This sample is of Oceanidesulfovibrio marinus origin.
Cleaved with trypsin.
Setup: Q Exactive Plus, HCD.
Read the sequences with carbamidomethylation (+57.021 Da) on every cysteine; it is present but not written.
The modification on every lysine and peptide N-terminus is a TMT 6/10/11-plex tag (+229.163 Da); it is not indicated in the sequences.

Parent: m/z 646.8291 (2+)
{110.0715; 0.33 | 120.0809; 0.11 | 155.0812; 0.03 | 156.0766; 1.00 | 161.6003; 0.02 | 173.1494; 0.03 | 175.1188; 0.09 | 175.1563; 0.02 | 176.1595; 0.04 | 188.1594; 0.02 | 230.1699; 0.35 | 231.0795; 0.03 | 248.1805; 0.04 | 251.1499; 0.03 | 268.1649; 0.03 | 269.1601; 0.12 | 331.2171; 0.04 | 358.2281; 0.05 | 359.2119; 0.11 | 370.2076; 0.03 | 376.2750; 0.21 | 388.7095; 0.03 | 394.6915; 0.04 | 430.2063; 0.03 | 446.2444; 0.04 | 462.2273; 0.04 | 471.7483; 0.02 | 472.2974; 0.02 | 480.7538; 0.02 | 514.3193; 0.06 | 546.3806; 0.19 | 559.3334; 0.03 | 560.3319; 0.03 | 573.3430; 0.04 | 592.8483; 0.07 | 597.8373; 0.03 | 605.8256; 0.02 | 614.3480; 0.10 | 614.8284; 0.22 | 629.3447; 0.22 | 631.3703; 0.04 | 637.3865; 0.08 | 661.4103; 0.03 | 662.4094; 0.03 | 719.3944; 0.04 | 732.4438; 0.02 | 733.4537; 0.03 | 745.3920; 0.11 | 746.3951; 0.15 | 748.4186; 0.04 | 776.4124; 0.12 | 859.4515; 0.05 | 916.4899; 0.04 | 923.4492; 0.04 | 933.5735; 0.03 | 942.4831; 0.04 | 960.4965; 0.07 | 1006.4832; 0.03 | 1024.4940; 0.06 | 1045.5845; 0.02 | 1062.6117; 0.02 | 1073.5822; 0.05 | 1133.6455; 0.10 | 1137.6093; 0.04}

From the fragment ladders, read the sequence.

The uncharged mass of the precursor at m/z 646.8291 (2+) is 1291.644 Da.

Here is the y series, read from the C-terminus and starting from water plus a proton (19.018):
y1 156.0766: +137.0588 = H
y2 269.1601: +113.0835 = L/I
y3 370.2076: +101.0475 = T
From the end of the y ladder to the whole peptide (MH+): 922.44 = residues left unassigned

b series, N-terminal end first, starting from the mass of a proton (1.007):
b1 358.2281: +357.2208 = Q with the terminal +229.16
b 514.3193: +156.0912 = possibly R, or G + V
b 629.3447: +115.0254 = D
b 776.4124: +147.0677 = F
b 923.4492: +147.0368 = M(+15.99)
b 1024.4940: +101.0448 = T
MH+ - H2O - last b ion: 250.15 = possibly H + L/I

Sequence with mass gaps: Q{156.0912}DFM(ox)TLH. Read L as L or I.

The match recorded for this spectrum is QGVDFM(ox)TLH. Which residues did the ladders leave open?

156.0912 = GV (calculated 156.090)
Whole peptide: calculated 1291.643 Da, measured 1291.644.

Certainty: confident, 99%
Interpreted peaks:
- 156.0766: y1+
- 230.1699: cleaved tag
- 110.0715: H immonium
- 629.3447: b4+
- 614.8284: parent-CH4SO++
- 269.1601: y2+
- 776.4124: b5+
- 120.0809: F immonium
- 960.4965: b7-CH4SO+
- 1024.4940: b7+
- 514.3193: b3+
- 1073.5822: b8-CH4SO+
- 859.4515: b6-CH4SO+
- 358.2281: b1+
- 748.4186: a5+
- 923.4492: b6+
- 370.2076: y3+
- 1006.4832: b7-H2O+
- 251.1499: y2-H2O+